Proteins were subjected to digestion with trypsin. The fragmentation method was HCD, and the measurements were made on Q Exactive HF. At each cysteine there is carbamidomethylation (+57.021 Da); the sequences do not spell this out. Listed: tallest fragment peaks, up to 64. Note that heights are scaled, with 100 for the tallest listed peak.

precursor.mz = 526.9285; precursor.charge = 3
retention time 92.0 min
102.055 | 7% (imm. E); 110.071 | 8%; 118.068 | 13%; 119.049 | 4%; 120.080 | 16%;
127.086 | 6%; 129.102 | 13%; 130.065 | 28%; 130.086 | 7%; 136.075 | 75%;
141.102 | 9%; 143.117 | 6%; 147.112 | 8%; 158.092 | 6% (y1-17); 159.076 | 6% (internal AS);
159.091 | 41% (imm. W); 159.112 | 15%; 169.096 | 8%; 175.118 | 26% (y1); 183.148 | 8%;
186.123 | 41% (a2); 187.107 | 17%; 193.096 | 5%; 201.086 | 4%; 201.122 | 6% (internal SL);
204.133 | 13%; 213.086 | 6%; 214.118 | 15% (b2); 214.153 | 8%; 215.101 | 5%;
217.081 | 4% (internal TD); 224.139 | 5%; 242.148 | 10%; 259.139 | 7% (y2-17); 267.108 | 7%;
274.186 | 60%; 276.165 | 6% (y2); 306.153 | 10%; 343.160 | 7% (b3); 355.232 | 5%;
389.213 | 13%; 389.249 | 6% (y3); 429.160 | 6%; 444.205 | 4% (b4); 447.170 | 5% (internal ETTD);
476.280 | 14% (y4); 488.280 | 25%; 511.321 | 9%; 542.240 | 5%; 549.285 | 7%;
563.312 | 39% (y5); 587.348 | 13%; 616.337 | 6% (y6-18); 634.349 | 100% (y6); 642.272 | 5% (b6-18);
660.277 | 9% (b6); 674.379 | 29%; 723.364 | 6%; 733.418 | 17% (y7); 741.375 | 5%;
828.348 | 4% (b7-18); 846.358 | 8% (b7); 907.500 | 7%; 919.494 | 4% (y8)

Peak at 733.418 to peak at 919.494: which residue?
Observed 186.076, residue mass 186.079, matched to tryptophan (W).

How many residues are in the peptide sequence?
Residue count: 14.

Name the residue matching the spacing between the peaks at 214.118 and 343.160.
Here the gap is 129.042, a match for glutamate (E) with its residue mass of 129.043.

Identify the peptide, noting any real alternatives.
NVETTDWVASSLTR (99%)

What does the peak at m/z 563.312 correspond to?
The m/z 563.312 peak is y5, meaning the last 5 residues (SSLTR), charge 1+.

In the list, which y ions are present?
y1, y2, y3, y4, y5, y6, y7 and y8.